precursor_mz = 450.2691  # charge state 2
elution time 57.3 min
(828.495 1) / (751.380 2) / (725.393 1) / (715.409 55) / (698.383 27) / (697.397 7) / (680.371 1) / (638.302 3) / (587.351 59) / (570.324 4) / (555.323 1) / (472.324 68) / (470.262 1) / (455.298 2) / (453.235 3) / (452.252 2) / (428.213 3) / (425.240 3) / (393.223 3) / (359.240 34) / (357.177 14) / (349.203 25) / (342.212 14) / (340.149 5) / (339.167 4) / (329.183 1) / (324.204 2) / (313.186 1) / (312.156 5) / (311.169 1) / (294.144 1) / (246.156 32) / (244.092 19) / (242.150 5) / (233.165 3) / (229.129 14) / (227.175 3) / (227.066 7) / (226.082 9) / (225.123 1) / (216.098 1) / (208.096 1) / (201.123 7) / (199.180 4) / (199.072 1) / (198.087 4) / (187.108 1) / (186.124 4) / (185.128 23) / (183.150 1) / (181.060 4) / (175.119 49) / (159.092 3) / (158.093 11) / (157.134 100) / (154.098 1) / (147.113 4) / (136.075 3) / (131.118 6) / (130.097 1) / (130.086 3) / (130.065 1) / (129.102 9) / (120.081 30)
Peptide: ALQDILAR, 99%
Mods: none | Monoisotopic mass: 898.5236 Da | Precursor error: +0.0 ppm | Explained intensity: 80% | Backbone bonds with an ion: 7 of 7 | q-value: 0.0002 | From protein: C4-type zinc ribbon domain-containing protein (TDE_1347, Q73N09) | Protein positions: 11-18 | Precursor neutral mass: 898.524 Da | Residues whose order the peaks leave open: none
Interpreted peaks: 175.119: y1 | 246.156: y2 | 359.240: y3 | 472.324: y4 | 587.351: y5 | 715.409: y6 | 828.495: y7 | 185.128: b2 | 313.186: b3 | 428.213: b4 | 158.093: y1-NH3 | 229.129: y2-NH3 | 342.212: y3-NH3 | 455.298: y4-NH3 | 570.324: y5-NH3 | 697.397: y6-H2O | 698.383: y6-NH3 | 349.203: y6-H2O 2+ | 157.134: a2 | 199.180: int(IL-CO) | 216.098: int(QD-CO) | 227.175: int(IL) | 242.150: int(LQ) | 244.092: int(QD) | 357.177: int(LQD) | 470.262: int(LQDI)

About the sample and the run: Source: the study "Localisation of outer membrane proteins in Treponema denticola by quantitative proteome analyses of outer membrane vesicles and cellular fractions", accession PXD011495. Origin (species): Treponema denticola ATCC 35405. Conditions of this sample: strain: ATCC 35405. Proteins were cut into peptides with trypsin. Mass spectrometer: Q Exactive.